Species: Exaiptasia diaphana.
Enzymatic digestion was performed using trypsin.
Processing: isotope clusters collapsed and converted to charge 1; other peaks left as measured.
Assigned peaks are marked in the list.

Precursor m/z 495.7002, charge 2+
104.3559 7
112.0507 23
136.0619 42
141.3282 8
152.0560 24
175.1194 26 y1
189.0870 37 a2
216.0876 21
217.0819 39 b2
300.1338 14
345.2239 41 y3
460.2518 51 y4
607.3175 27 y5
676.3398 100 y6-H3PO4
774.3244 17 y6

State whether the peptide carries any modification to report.
Yes. Modification(s): phosphorylation on S3.

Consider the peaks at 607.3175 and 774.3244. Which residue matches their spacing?
A gap of 167.0069 fits serine (S) with phosphorylation, residue mass 166.9984.

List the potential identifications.
SES(ph)FDGLR, probability 99%

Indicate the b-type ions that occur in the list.
b2.

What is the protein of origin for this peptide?
HECT-type E3 ubiquitin transferase (A0A913Y1G1), residues 924 to 931.

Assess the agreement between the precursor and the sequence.
That is an error of +0.3 ppm, since the calculated m/z is 495.7000.